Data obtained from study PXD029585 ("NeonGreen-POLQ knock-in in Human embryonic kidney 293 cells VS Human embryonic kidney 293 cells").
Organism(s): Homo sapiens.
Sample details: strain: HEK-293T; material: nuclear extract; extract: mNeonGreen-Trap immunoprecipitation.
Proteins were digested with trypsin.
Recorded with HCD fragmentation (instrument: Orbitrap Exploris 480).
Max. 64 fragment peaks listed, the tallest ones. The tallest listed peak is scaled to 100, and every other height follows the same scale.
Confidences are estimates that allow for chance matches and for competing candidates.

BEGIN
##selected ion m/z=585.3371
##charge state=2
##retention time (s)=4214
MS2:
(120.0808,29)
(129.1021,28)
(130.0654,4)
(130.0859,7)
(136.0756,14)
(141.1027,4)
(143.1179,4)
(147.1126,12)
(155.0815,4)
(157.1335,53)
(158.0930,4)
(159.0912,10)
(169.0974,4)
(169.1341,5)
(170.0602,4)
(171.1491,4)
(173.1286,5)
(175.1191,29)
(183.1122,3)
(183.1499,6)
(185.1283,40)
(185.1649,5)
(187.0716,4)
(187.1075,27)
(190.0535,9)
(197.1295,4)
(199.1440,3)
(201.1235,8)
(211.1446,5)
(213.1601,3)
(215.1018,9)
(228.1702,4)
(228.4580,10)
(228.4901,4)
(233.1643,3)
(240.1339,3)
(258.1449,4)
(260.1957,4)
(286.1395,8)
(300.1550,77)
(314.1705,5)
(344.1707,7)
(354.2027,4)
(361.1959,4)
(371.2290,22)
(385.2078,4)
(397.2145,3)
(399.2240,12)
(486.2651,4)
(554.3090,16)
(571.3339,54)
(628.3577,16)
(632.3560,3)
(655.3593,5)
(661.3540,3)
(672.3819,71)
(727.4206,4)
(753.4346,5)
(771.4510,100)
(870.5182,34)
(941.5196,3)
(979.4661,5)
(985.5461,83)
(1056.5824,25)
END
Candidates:
- LADVVTPLWR - confident, 99%
Mass error: -0.7 ppm | Explained intensity: 78% | Observed mass: 1168.660 Da | Order taken from the database: P7-L8
Peaks accounted for: 175.1191 y1 | 361.1959 y2 | 571.3339 y4 | 672.3819 y5 | 771.4510 y6 | 870.5182 y7 | 985.5461 y8 | 1056.5824 y9 | 185.1283 b2 | 300.1550 b3 | 399.2240 b4 | 158.0930 y1-NH3 | 344.1707 y2-NH3 | 554.3090 y4-NH3 | 655.3593 y5-NH3 | 753.4346 y6-H2O | 157.1335 a2 | 371.2290 a4 | 171.1491 internal VV-CO | 173.1286 internal VT-CO | 183.1122 internal VT-H2O | 183.1499 internal PL-CO | 187.0716 internal AD | 187.1075 internal DV-CO | 199.1440 internal VV | 201.1235 internal VT | 211.1446 internal PL | 215.1018 internal DV | 286.1395 internal ADV | 314.1705 internal DVV | 385.2078 internal ADVV | 159.0912 W immonium